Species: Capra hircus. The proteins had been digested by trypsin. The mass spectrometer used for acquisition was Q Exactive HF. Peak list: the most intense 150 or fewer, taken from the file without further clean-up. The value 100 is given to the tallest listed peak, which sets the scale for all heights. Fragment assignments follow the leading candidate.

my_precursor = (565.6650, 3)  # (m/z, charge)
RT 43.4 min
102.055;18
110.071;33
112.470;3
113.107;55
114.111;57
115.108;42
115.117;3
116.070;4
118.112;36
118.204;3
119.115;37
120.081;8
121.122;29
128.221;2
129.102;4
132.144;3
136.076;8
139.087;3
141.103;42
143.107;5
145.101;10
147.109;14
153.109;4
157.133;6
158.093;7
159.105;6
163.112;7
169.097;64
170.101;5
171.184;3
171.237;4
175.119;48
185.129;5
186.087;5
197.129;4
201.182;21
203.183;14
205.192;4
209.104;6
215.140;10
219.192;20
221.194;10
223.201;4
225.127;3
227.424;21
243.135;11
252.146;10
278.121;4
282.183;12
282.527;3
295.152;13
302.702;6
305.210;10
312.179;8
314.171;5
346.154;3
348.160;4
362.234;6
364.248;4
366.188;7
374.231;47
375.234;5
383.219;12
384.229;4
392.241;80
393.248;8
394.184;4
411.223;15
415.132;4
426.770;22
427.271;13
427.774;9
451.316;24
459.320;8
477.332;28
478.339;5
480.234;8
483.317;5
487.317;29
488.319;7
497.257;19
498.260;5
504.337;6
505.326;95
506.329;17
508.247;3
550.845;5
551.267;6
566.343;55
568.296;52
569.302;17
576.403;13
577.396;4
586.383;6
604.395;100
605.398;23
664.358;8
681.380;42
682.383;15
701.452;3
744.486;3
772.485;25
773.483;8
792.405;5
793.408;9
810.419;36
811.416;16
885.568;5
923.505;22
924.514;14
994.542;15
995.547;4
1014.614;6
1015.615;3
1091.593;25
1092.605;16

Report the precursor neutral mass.
The expression (m/z − 1.00728) × 3 evaluates to 1693.973 Da.

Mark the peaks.
y1 (175.12), y2 (312.18), y3 (383.22), y4 (497.26), y5 (568.30), y6 (681.38), y7 (810.42), y8 (923.51), y9 (994.54), y10 (1091.59), b1 (392.24), b2 (505.33), b3 (604.40), b4 (701.45), b5 (772.49), b6 (885.57), b7 (1014.61), y1-NH3 (158.09), y2-NH3 (295.15), y3-NH3 (366.19), y4-NH3 (480.23), y5-NH3 (551.27), y6-NH3 (664.36), y7-H2O (792.41), b2-H2O (487.32), b3-H2O (586.38), a1 (364.25), a2 (477.33), a3 (576.40), a5 (744.49), int. PA-CO (141.10), int. AL-CO (157.13), int. PA (169.10), int. AL (185.13), int. AN (186.09), int. VP (197.13), int. AH (209.10), int. LE-CO (215.14), int. LE (243.14), int. PAL (282.18), int. ALE (314.17), int. ANAH (394.18), int. PALE (411.22), E immonium (102.06), H immonium (110.07), whole tag (305.21), reporter ion (113.11), reporter ion (114.11), reporter ion (115.11), reporter ion (115.12), reporter ion (118.11), reporter ion (119.12), reporter ion (121.12), int. PA 13C (170.10), b1 13C (393.25), a2 13C (478.34), b2-H2O 13C (488.32), y4 13C (498.26), b2 13C (506.33), y5 13C (569.30), b3 13C (605.40), y6 13C (682.38), b5 13C (773.48), y7 13C (811.42), y8 13C (924.51), y9 13C (995.55), b7 13C (1015.62), y10 13C (1092.61)

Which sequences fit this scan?
* [iTRAQ8plex]-SIVPALEIANAHR: very high